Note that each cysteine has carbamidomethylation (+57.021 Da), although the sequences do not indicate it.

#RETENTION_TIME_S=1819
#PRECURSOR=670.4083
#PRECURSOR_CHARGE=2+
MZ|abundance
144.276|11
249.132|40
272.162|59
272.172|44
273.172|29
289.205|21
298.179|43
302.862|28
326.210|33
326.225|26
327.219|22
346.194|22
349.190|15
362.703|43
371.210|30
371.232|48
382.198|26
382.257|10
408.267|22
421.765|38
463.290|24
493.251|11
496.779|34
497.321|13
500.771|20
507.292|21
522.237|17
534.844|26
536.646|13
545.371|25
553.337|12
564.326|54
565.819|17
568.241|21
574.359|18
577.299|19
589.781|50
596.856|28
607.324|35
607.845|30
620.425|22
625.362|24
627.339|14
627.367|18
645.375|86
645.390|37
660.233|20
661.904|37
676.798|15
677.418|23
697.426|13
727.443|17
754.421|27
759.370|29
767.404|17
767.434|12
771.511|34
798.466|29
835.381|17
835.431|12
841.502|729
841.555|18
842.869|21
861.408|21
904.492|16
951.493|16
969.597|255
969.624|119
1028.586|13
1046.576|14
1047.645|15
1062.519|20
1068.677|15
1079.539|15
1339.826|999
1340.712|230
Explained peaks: 272.16: b3 | 298.18: internal PVT | 371.23: b4 | 534.84: y10^2 | 574.36: b12-H2O^2 | 627.37: y6-H2O | 645.38: y6 | 661.90: prec-NH3^2 | 841.50: y8 | 969.60: y9 | 1068.68: y10 | 1339.83: prec
ID: SALVKPVTVNVGR
Confidence in the match: good
Mods: none
Formula: C59H106N18O17
Calculated mass: 1338.7983 Da
Error: +2.8 ppm
Order not shown by the fragments: S1-L3, P6-V7, T8-R13

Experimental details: The biological material was derived from Arabidopsis thaliana. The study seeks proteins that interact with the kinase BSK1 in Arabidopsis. Conditions of this sample: material: seedlings; time: 10 days; extract: anti-GFP immunoprecipitation. Protein cleavage by trypsin. Fragmentation: CID; instrument: timsTOF Pro.